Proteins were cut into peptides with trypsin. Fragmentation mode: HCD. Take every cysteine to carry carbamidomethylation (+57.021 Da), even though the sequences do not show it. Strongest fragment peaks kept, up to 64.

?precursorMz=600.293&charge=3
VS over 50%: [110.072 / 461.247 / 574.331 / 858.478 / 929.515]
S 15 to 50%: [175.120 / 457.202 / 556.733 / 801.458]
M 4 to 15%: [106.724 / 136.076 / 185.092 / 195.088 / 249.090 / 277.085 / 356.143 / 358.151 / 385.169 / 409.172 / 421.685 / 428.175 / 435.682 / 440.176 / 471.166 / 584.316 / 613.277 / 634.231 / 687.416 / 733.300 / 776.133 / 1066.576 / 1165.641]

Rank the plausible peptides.
M(ox)EGHYVHAGNILGTQR
Probability: 99%
Competing matches: none

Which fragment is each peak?
- 175.12: y1
- 461.25: y4
- 574.33: y5
- 687.42: y6
- 801.46: y7
- 858.48: y8
- 929.52: y9
- 1066.58: y10
- 1165.64: y11
- 277.09: b2
- 471.17: b4
- 634.23: b5
- 733.30: b6
- 435.68: b7^2+
- 556.73: b10^2+
- 613.28: b11^2+
- 358.15: b6-H2O^2+
- 249.09: a2
- 195.09: internal GH
- 110.07: H immonium
- 136.08: Y immonium

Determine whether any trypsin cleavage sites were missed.
Zero missed sites.

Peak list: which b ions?
b2, b4, b5, b6, b7, b10 and b11.

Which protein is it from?
Large ribosomal subunit protein bL27m (Mrpl27, Q99N92), residues 56 to 71.

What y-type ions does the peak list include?
y1, y4, y5, y6, y7, y8, y9, y10 and y11.